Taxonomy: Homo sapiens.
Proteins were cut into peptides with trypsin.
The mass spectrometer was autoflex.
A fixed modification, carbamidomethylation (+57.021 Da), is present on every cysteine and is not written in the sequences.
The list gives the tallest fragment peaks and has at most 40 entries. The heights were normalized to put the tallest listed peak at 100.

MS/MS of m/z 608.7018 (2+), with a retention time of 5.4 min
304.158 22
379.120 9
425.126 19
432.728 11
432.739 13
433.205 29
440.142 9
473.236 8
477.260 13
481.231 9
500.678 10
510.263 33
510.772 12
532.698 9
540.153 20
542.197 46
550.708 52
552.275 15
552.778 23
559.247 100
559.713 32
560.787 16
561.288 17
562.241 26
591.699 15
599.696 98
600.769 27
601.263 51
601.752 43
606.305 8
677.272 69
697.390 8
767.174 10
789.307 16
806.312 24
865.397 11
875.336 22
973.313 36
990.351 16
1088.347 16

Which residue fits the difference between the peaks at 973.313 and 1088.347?
The peaks are 115.034 apart, matching aspartate (D) with residue mass 115.027.

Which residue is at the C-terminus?
Arginine (R)

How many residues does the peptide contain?
9 residues long.

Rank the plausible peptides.
#1 QDS[Phospho]EDEEER | 99%

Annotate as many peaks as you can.
- prec-H2O++, 599.696
- y(5), 677.272
- y(7), 973.313
- prec-H3PO4++, 559.713
- y(3), 433.205
- y(4), 562.241
- y(6), 806.312
- y(7)-H3PO4, 875.336
- y(2), 304.158
- y(8)-H3PO4, 990.351
- y(8), 1088.347
- b(6)-NH3, 767.174